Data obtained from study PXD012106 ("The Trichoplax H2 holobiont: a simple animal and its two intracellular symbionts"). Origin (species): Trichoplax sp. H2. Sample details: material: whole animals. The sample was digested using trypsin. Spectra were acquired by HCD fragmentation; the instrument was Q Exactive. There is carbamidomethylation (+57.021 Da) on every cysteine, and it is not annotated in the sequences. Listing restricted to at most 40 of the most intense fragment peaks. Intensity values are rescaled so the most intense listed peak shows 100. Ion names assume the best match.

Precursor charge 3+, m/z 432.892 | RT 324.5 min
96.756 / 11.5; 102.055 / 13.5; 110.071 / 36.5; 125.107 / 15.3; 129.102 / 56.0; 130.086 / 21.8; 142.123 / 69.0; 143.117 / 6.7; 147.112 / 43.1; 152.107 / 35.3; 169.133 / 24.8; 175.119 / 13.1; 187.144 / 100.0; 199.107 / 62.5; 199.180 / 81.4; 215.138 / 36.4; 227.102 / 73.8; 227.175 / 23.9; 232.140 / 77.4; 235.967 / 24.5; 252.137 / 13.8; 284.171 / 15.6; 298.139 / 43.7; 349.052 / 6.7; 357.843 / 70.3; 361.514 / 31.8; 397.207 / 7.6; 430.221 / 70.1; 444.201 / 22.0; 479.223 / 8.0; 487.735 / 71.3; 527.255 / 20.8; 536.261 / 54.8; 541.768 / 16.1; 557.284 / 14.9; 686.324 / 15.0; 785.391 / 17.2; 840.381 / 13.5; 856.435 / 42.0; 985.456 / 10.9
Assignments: {"y1": 147.112, "y2": 284.171, "y3": 444.201, "y4": 557.284, "y5": 686.324, "y6": 785.391, "y7": 856.435, "y9 2+": 541.768, "y9 3+": 361.514, "b2": 215.138, "y1-H2O": 129.102, "y1-NH3": 130.086, "a2": 187.144, "PEA internal": 298.139, "PEAV internal": 397.207, "imm. E": 102.055, "imm. H": 110.071}
Interpretation: LTPEAVEICHK [near certain, 99%]
PTMs: only the fixed ones
Molecular formula: C56H93N15O18S
Monoisotopic mass: 1295.6544 Da
Cleavages seen: 8 of 10
From protein: long-chain-fatty-acid--CoA ligase (TRIADDRAFT_49993, B3RRR3)
Location: 500-510
Stretches of unproven order: L1-T2, P3-E4